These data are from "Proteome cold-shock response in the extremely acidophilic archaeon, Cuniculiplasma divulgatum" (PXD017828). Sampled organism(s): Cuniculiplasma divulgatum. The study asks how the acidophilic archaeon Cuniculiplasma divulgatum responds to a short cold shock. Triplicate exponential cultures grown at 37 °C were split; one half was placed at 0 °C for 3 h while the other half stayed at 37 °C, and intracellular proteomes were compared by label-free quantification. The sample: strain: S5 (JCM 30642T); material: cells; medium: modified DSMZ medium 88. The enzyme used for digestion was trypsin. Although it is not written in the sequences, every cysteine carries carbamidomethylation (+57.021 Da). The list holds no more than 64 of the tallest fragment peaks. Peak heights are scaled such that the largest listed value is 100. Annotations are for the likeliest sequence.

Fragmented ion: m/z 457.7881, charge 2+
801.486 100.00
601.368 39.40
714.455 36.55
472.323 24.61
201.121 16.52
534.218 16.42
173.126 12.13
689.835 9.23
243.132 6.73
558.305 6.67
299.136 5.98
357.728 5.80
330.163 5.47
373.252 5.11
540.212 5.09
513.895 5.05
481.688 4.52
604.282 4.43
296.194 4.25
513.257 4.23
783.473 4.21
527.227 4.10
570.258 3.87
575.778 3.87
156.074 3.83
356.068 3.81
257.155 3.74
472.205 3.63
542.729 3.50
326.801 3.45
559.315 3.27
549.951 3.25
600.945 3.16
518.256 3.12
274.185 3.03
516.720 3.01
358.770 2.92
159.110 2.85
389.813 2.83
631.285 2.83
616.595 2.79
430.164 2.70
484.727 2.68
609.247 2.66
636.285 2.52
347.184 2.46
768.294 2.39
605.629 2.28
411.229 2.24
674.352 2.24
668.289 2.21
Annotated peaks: a_2 = 173.126, b_2 = 201.121, int(LE) = 243.132, y_2 = 274.185, b_3-H2O = 296.194, int(SLE) = 330.163, y_6++ = 357.728, y_3 = 373.252, y_4 = 472.323, y_5 = 601.368, y_6 = 714.455, y_7-H2O = 783.473, y_7 = 801.486
Sequence: ISLEVVVR
Estimated probability: 0.99
Theoretical neutral mass: 913.5597 Da
Precursor mass error: +2.2 ppm
Backbone bonds with an ion: 6 of 7
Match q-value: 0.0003
Protein match: Elongation factor 1-beta (ef1b, A0A1N5SYU8)
Location: 51-58
Organism: Cuniculiplasma divulgatum
Measured neutral mass: 913.562 Da